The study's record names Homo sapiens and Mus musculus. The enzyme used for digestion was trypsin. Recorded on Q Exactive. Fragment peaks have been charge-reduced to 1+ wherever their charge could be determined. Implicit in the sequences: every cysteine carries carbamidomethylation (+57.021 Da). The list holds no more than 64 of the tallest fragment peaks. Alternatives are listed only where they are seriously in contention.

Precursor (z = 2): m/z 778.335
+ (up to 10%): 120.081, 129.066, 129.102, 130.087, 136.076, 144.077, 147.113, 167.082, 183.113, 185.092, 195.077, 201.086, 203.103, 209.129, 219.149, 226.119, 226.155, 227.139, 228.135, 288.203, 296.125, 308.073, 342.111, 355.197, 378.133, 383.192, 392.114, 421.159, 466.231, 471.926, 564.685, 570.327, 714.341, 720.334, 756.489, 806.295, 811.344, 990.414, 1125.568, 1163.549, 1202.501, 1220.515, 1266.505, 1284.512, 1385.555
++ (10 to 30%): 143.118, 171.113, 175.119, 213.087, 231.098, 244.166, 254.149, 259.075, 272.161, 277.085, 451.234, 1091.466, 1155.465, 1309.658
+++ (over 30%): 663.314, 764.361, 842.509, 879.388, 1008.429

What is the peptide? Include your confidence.
* GLTEM(ox)EDTPDM(diox)LR	90%

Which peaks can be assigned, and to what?
175.12 -> y1 | 288.20 -> y2 | 451.23 -> y3 | 663.31 -> y5 | 764.36 -> y6 | 879.39 -> y7 | 1008.43 -> y8 | 1155.47 -> y9 | 1284.51 -> y10 | 1385.56 -> y11 | 171.11 -> b2 | 272.16 -> b3 | 990.41 -> b9 | 1091.47 -> y9-CH4SO | 1220.52 -> y10-CH4SO | 1266.51 -> y10-H2O | 254.15 -> b3-H2O | 383.19 -> b4-H2O | 143.12 -> a2 | 244.17 -> a3 | 185.09 -> int. PD-CO | 203.10 -> int. TE-CO | 213.09 -> int. PD | 231.10 -> int. TE | 259.08 -> int. EM(ox)-H2O | 277.09 -> int. EM(ox) | 378.13 -> int. TEM(ox) | 392.11 -> int. M(ox)ED

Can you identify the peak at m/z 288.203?
m/z 288.203 represents y2, namely the last 2 residues (LR), charge 1+.

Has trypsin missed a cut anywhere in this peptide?
Zero.

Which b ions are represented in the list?
b2, b3 and b9.